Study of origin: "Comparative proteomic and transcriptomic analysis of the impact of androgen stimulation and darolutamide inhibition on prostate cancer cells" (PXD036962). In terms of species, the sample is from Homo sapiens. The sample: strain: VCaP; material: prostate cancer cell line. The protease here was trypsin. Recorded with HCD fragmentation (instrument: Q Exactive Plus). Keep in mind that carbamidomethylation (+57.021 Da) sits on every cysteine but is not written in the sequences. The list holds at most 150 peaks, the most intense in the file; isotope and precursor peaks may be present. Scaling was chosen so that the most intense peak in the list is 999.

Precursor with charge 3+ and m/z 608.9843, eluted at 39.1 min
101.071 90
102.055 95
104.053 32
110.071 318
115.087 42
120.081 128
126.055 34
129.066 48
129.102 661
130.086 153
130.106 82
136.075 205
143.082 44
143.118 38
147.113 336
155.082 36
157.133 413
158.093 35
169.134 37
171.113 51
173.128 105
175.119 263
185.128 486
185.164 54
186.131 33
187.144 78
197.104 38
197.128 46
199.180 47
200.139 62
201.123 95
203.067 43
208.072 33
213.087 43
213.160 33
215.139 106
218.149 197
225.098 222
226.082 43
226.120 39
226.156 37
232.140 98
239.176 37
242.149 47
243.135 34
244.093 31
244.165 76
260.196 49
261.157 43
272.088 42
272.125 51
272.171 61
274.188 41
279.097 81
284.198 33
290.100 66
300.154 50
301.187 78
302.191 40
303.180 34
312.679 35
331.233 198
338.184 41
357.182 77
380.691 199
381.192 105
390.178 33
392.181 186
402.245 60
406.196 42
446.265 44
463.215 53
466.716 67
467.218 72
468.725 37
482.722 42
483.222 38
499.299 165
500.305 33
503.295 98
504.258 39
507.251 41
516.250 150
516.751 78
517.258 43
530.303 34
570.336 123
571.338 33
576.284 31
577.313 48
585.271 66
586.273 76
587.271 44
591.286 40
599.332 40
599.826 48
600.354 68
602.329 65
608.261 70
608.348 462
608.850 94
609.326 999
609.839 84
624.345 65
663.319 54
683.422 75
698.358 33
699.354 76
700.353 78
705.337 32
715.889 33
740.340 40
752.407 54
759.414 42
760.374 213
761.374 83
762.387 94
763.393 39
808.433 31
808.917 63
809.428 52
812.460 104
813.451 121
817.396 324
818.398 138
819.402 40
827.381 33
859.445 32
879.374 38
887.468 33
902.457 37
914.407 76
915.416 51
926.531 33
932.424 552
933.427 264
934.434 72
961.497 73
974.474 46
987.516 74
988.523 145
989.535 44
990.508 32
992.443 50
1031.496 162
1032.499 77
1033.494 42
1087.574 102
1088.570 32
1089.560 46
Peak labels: 175.119 -> y1, 303.180 -> y2, 402.245 -> y3, 499.299 -> y4, 570.336 -> y5, 683.422 -> y6, 812.460 -> y7, 357.182 -> b3, 624.345 -> b6, 312.679 -> b6(2+), 752.407 -> b7, 507.251 -> b9(2+), 158.093 -> y1-17, 817.396 -> b15-17(2+), 101.071 -> immonium Q, 102.055 -> immonium E, 104.053 -> immonium M, 500.305 -> y4 isotope, 571.338 -> y5 isotope
First choice: AERPGLQNM[Oxidation]ELAPVQR
Confidence in the match: 90%
Modified residues: oxidation on M9
Monoisotopic mass: 1823.9312 Da
Precursor mass error: -0.1 ppm
Matched intensity: 12%
Source protein: LLGL scribble cell polarity complex component 2 (LLGL2, Q6P1M3)
Organism: Homo sapiens
Order not fixed by the main ion series: A1-R3, P4-L6, N8-M9